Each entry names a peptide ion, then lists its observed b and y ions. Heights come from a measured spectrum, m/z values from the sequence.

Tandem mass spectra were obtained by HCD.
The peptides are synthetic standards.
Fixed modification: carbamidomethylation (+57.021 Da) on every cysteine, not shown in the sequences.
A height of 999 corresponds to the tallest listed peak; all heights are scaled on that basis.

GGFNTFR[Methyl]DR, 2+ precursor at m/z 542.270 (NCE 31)
(115.050 : 30) (b2+)
(175.119 : 999) (y1+)
(262.119 : 250) (b3+)
(290.146 : 150) (y2+)
(304.169 : 50) (y4++)
(354.693 : 120) (y5++)
(376.162 : 60) (b4+)
(411.714 : 80) (y6++)
(477.209 : 70) (b5+)
(485.249 : 130) (y7++)
(513.759 : 70) (y8++)
(607.331 : 20) (y4+)
(708.379 : 20) (y5+)
(794.394 : 50) (b7+)
(909.421 : 669) (b8+)

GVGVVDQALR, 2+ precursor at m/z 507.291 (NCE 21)
(157.097 : 220) (b2+)
(175.119 : 50) (y1+)
(214.119 : 130) (b3+)
(288.203 : 40) (y2+)
(313.187 : 370) (b4+)
(351.201 : 60) (y6++)
(359.240 : 40) (y3+)
(400.735 : 40) (y7++)
(412.255 : 110) (b5+)
(429.246 : 190) (y8++)
(478.780 : 10) (y9++)
(487.299 : 70) (y4+)
(527.282 : 20) (b6+)
(602.326 : 350) (y5+)
(701.394 : 999) (y6+)
(726.378 : 10) (b8+)
(800.462 : 50) (y7+)
(839.462 : 20) (b9+)
(857.484 : 500) (y8+)

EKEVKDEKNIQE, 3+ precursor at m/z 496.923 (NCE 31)
(148.060 : 999) (y1+)
(258.145 : 63) (b2+)
(276.119 : 127) (y2+)
(365.193 : 32) (b6++)
(387.187 : 111) (b3+)
(486.256 : 63) (b4+)
(502.256 : 79) (y8++)
(550.783 : 79) (b9++)
(551.791 : 95) (y9++)
(607.325 : 365) (b10++)
(616.312 : 174) (y10++)
(631.341 : 79) (y5+)
(671.354 : 174) (b11++)
(680.359 : 111) (y11++)
(729.378 : 63) (b6+)
(760.384 : 48) (y6+)
(875.411 : 95) (y7+)

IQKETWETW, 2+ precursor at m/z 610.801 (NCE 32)
(205.097 : 999) (y1+)
(242.150 : 250) (b2+)
(306.145 : 749) (y2+)
(499.287 : 240) (b4+)
(600.335 : 100) (b5+)
(786.414 : 80) (b6+)
(915.457 : 90) (b7+)
(979.452 : 280) (y7+)
(1016.505 : 110) (b8+)
(1107.510 : 70) (y8+)

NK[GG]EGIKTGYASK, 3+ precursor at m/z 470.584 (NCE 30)
(147.113 : 190) (y1+)
(234.145 : 220) (y2+)
(305.182 : 120) (y3+)
(313.661 : 70) (y6++)
(357.188 : 130) (b2+)
(377.708 : 190) (y7++)
(462.761 : 420) (y9++)
(468.245 : 90) (y4+)
(486.231 : 70) (b3+)
(525.267 : 330) (y5+)
(527.282 : 999) (y10++)
(543.252 : 30) (b4+)
(626.314 : 589) (y6+)
(632.320 : 20) (b11++)
(648.351 : 969) (y11++)
(656.336 : 90) (b5+)
(754.409 : 160) (y7+)
(924.515 : 110) (y9+)
(1053.557 : 100) (y10+)